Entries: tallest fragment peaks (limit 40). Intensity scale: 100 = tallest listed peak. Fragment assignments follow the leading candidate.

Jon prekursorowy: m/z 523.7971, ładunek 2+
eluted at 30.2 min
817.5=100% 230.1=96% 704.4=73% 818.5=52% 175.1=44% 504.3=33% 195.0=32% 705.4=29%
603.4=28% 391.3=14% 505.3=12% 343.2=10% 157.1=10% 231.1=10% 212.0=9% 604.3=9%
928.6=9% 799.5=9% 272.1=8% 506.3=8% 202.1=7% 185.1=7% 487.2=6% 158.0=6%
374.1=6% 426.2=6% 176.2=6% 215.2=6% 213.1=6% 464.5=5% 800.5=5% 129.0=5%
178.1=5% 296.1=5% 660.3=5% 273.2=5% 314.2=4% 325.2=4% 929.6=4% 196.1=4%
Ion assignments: 175.1 (y1 +R) | 391.3 (y3 +TD) | 504.3 (y4 +L) | 603.4 (y5 +V) | 704.4 (y6 +T) | 817.5 (y7 +L) | 230.1 (b2 +TQ) | 343.2 (b3 +L) | 157.1 (y1-18) | 272.1 (y2-18) | 374.1 (y3-17) | 487.2 (y4-17) | 799.5 (y7-18) | 928.6 (y8-17) | 212.0 (b2-18) | 325.2 (b3-18) | 426.2 (b4-18) | 202.1 (a2) | 505.3 (y4 iso1) | 604.3 (y5 iso1) | 705.4 (y6 iso1) | 818.5 (y7 iso1) | 929.6 (y8-17 iso1)
Suggested sequence: TQLTVLTDR
Confidence in the match: 0.99
Other candidates: none
Mods: none
Chemical formula: C44H79N13O16
Error: +2.7 ppm
Neutral mass: 1045.580 Da
Order not fixed by the main ion series: T1-Q2, T7-D8

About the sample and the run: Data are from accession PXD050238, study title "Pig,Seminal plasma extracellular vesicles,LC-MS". The sample was sourced from Sus scrofa domesticus. Proteomics of seminal plasma extracellular vesicles from boars with extremely high or low sperm motility, to find protein biomarkers related to sperm motility. Twelve boars were studied, six per motility group. The sample: strain: Yorkshire; material: seminal plasma extracellular vesicles; extract: ultracentrifugation-isolated vesicles, urea lysis, FASP trypsin digest. Enzyme: trypsin. The measurements used Orbitrap Fusion as the mass spectrometer and HCD for fragmentation. Fragment m/z values are accurate only to about 0.5.